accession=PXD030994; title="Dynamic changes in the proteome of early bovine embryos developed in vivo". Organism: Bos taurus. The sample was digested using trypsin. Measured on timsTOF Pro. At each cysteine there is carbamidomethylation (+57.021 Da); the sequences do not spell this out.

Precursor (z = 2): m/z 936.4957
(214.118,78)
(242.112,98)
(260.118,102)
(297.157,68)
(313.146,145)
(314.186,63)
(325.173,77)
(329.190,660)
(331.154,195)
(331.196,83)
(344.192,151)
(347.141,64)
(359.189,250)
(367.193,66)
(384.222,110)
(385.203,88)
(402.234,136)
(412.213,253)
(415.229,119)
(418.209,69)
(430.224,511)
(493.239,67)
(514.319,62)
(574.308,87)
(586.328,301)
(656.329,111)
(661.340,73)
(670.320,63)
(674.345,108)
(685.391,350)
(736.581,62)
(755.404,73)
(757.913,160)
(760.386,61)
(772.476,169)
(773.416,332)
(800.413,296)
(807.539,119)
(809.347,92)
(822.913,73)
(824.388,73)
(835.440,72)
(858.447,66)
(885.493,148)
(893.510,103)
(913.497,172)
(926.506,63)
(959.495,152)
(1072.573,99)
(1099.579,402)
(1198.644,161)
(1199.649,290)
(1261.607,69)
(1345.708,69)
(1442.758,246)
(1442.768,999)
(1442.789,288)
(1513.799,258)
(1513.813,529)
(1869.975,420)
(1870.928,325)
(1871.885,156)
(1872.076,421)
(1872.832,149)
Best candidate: TSAVAPFVWLDVGSIPGR
Conf.: secure, 99%
Runners-up: -
Calculated mass: 1870.9941 Da
Precursor error: -9.2 ppm
Bonds covered: 11 of 17
Precursor neutral mass: 1870.977 Da
Order not shown by the fragments: T1-A3, G13-I15, P16-R18
Peak labels:
242.11  b3-H2O+
260.12  b3+
329.19  y3+
331.20  a4+
344.19  PFV internal
359.19  b4+
385.20  LDVG internal
412.21  b5-H2O+
415.23  VAPF internal
430.22  b5+
586.33  y6+
656.33  b7-H2O+
674.35  b7+
685.39  y7+
755.40  b8-H2O+
773.42  b8+
800.41  y8+
913.50  y9+
959.50  b9+
1072.57  b10+
1099.58  y10+
1198.64  y11+
1345.71  y12+
1442.79  y13+
1513.81  y14+